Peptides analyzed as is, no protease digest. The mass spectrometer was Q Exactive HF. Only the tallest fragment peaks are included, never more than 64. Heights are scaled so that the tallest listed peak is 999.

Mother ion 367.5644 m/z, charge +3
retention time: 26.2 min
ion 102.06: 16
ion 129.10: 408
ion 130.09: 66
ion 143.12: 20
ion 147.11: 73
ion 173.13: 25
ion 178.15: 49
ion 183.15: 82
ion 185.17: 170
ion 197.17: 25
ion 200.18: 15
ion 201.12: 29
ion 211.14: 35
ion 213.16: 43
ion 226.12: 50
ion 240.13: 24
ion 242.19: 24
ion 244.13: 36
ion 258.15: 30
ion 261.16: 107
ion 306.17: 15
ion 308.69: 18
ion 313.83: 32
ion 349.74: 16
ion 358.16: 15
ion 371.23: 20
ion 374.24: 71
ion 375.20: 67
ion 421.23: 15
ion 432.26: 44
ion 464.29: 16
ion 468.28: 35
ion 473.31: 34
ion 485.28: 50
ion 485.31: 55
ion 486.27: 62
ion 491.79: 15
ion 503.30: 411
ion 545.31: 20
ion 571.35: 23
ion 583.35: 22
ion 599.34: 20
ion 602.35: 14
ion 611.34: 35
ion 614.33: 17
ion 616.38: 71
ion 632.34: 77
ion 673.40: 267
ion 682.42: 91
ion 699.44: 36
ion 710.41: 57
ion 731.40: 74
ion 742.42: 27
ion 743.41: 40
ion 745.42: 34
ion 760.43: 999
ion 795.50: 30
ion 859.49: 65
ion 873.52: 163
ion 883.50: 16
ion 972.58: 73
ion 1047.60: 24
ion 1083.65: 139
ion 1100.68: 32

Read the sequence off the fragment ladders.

At charge 3+, a precursor m/z of 367.5644 gives a neutral mass of 1099.671 Da.

y-ion ladder, read starting at the C-terminus, from H2O plus a proton (19.018):
y1 147.11: +128.09 = K
y3 432.26: +285.15 = possibly E + R, or V + W
y4 503.30: +71.04 = A
y5 616.38: +113.08 = L/I
y6 673.40: +57.02 = G
y7 760.43: +87.03 = S
y8 873.52: +113.09 = L/I
y9 972.58: +99.06 = V
The gap from the last y ion to the whole peptide (MH+) is 128.10, which corresponds to K

From these steps alone: KVLSGLA(285.15 Da)K. Each L may be isoleucine.

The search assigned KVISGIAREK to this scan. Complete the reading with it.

285.15 = RE (calculated 285.144)
Whole peptide: calculated 1099.671 Da, measured 1099.671.

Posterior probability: 99%
Annotation: 102.06 immonium E | 129.10 y1-H2O | 130.09 y1-NH3 | 147.11 y1 | 173.13 int(IS-CO) | 185.17 int(VI-CO) | 200.18 a2 | 201.12 int(IS) | 211.14 b2-NH3 | 213.16 int(VI) | 258.15 y2-H2O | 308.69 y5++ | 371.23 int(ISGI) | 432.26 y3 | 468.28 b5-NH3 | 485.28 y4-H2O | 485.31 b5 | 486.27 y4-NH3 | 503.30 y4 | 616.38 y5 | 673.40 y6 | 742.42 y7-H2O | 743.41 y7-NH3 | 760.43 y7 | 873.52 y8 | 972.58 y9 | 1100.68 parent